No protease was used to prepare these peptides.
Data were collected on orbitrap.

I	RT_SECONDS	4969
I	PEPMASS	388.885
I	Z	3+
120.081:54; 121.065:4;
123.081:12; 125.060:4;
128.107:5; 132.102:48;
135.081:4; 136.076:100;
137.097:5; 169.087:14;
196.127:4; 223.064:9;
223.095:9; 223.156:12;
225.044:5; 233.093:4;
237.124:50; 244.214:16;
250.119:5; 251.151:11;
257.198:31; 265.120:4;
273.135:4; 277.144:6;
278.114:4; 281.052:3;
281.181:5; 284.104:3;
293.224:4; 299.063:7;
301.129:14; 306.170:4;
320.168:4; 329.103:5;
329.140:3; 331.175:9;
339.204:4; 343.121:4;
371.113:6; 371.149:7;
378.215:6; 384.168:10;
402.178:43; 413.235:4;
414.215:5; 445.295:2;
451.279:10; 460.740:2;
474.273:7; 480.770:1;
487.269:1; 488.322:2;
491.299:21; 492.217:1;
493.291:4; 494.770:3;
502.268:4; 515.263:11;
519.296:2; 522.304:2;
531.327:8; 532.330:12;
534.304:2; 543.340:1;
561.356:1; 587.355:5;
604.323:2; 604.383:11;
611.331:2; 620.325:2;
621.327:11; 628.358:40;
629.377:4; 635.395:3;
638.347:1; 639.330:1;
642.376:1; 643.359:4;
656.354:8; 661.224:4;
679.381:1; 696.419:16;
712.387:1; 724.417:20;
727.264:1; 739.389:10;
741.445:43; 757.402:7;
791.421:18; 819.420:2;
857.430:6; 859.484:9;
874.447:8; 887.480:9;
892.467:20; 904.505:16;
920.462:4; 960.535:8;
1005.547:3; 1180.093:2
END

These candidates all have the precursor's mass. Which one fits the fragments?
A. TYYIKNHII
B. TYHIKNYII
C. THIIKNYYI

The peptide is TYHIKNYII (B).

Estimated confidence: near certain, 99%
Annotated peaks: 136.076 [Y immonium] | 237.124 [a2] | 132.102 [y1] | 402.178 [b3] | 892.467 [a7] | 515.263 [b4] | 739.389 [b6-H2O] | 384.168 [b3-H2O] | 757.402 [b6] | 414.215 [YHI internal] | 265.120 [b2] | 920.462 [b7] | 493.291 [HIKN internal] | 643.359 [b5] | 460.740 [b7^2] | 519.296 [IKNY internal] | 487.269 [a4]